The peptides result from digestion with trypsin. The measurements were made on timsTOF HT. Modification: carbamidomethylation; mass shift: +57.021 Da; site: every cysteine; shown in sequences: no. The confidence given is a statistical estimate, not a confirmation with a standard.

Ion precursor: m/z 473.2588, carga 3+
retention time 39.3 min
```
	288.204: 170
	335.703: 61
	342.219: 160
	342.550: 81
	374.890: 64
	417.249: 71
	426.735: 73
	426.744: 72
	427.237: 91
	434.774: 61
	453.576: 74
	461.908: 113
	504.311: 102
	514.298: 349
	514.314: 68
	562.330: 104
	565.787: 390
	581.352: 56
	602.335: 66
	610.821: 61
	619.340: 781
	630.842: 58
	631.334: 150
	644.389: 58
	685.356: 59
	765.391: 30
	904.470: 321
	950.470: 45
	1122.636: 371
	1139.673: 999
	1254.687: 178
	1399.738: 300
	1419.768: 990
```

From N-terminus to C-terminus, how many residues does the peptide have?
Length: 11 residues.

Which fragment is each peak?
- y2 +IR, 288.204
- y3 +E, 417.249
- y4 +P, 514.298
- y5(2+) +R, 335.703
- y7(2+) +VV, 434.774
- y8(3+) +R, 342.219
- y9 +D, 1139.673
- y10 +D, 1254.687
- b7, 904.470
- b9(2+) +PE, 565.787
- y8-NH3(2+), 504.311
- y9-NH3, 1122.636
- y10-NH3(2+), 619.340

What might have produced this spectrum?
{"YDDRVVRPEIR": 0.99}